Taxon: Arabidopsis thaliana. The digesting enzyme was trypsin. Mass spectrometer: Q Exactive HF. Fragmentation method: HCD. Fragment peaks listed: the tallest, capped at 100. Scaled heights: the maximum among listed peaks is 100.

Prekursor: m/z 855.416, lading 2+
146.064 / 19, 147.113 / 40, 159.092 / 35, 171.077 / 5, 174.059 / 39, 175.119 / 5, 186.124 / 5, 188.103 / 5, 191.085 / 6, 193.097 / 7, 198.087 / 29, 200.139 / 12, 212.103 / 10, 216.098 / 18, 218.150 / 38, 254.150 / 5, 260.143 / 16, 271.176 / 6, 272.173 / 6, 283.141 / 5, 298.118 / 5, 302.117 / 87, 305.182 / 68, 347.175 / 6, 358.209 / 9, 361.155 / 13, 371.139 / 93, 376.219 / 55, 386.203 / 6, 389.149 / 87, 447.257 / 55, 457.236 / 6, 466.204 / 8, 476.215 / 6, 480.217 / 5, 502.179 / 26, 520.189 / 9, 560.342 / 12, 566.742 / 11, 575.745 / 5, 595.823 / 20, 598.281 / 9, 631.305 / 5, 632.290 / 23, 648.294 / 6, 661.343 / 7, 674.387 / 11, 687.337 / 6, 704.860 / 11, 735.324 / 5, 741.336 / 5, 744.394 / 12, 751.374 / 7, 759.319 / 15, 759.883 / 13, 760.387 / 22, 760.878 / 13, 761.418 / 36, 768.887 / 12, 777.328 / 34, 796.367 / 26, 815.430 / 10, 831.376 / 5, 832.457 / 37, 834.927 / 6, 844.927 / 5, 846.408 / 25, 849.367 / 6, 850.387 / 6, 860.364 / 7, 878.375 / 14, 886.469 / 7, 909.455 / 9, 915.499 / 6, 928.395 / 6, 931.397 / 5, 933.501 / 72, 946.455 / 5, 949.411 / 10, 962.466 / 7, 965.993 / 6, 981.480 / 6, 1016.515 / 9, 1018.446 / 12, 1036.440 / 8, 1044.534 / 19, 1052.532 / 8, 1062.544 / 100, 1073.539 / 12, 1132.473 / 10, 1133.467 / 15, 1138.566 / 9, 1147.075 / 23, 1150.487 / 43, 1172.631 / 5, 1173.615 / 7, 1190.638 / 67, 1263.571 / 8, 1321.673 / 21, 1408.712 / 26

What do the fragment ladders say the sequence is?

The precursor has m/z 855.416 and charge 2+, which gives a neutral mass of 1708.817 Da.

With water plus a proton (19.018) as the starting point, the y ladder from the C-terminus reads:
y1 147.113: +128.095 = K
y2 218.150: +71.037 = A
y3 305.182: +87.032 = S
y4 376.219: +71.037 = A
y5 447.257: +71.038 = A
y6 560.342: +113.085 = L/I
y7 674.387: +114.045 = N
y8 761.418: +87.031 = S
y9 832.457: +71.039 = A
y10 933.501: +101.044 = T
y11 1062.544: +129.043 = E
y12 1190.638: +128.094 = K
y13 1321.673: +131.035 = M
y14 1408.712: +87.039 = S
Delta mass, final y ion to intact peptide (MH+): 301.11 = tentatively D + W, order unknown

The b ladder begins at 1.007 (a proton) and is read from the N-terminus:
b1 174.059: +173.052 = M with the terminal +42.01
b2 302.117: +128.058 = Q
b3 389.149: +87.032 = S
b4 520.189: +131.040 = M
b6 777.328: +257.139 = tentatively E + K, or R + T, order unknown
b7 878.375: +101.047 = T
b8 949.411: +71.036 = A
b9 1036.440: +87.029 = S
b10 1150.487: +114.047 = N
b11 1263.571: +113.084 = L/I

With a calculated mass of 1708.812 Da, (+42.01)-MQSMKETASNIAASAK is the matched peptide. Note that the steps do not separate L from I.

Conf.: confident
Assigned peaks: 1062.544: y11 | 371.139: b3-18 | 389.149: b3 | 302.117: b2 | 933.501: y10 | 305.182: y3 | 1190.638: y12 | 376.219: y4 | 447.257: y5 | 1150.487: b10 | 147.113: y1 | 174.059: b1 | 218.150: y2 | 832.457: y9 | 761.418: y8 | 777.328: b6 | 198.087: int QS-18 | 502.179: b4-18 | 1408.712: y14 | 846.408: parent-18^2 | 632.290: b11^2 | 760.387: y15-18^2 M+1 | 1321.673: y13 | 595.823: y12^2 | 1044.534: y11-18 | 146.064: a1 | 216.098: int QS | 260.143: int MK | 1133.467: b10-17 | 759.319: b6-18 | 878.375: b7 | 361.155: a3 | 759.883: y15-18^2 | 768.887: y15^2 | 200.139: y2-18 | 744.394: y8-17 | 560.342: y6 | 704.860: y14^2 | 674.387: y7 | 566.742: b10-18^2 | 949.411: b8 | 1132.473: b10-18 | 815.430: y9-17 | 520.189: b4 | 358.209: y4-18 | 1263.571: b11 | 1036.440: b9 | 466.204: b8-18^2 | 661.343: y13^2 | 1173.615: y12-17 | 860.364: b7-18 | 476.215: int SMKE | 850.387: a7 | 347.175: int SMK | 386.203: int ASNI | 931.397: b8-18 | 1172.631: y12-18 | 575.745: b10^2 | 188.103: int QS-28